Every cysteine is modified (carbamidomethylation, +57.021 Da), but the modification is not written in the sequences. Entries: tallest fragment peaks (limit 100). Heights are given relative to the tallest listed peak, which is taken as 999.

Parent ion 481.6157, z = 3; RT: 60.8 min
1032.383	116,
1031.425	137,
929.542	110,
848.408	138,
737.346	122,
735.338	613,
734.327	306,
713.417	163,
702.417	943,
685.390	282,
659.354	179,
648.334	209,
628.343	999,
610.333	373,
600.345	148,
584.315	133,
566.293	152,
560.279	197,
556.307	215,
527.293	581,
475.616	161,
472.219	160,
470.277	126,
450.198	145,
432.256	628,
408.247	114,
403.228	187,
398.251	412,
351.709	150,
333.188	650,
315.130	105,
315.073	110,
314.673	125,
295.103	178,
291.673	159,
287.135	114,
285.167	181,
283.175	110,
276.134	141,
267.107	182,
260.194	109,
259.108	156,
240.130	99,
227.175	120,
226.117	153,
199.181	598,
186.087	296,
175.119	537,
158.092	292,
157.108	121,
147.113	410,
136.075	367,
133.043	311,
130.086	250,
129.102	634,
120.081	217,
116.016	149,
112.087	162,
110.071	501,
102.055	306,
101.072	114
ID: RQLETLGQEKLK, 0.99
Molecular formula: C62H111N19O20
Mass error: -0.0 ppm
Intensity explained: 41%
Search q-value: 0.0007
Taxon: Homo sapiens
Residues the ladder does not order: R1-Q2, G7-K10
What each peak is: 147.113 [y1], 260.194 [y2], 702.417 [y6], 351.709 [y6^2], 408.247 [y7^2], 285.167 [b2], 398.251 [b3], 527.293 [b4], 628.343 [b5], 314.673 [b5^2], 129.102 [y1-H2O], 130.086 [y1-NH3], 685.390 [y6-NH3], 610.333 [b5-H2O], 600.345 [a5], 475.616 [parent-H2O^3], 315.130 [int GQE], 101.072 [immonium Q], 102.055 [immonium E], 112.087 [immonium R-NH3]

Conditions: Sample species: Homo sapiens. The sample: material: cell line lysate, R-catcher-enriched proteins; treatment: R-catcher pull-down (N-terminal arginylation binder); extract: whole-protein tryptic digest, high-pH RPLC fractionated; fraction: high-pH fraction 07. Proteins were cut into peptides with trypsin. Mass spectrometer Q Exactive, fragmentation HCD.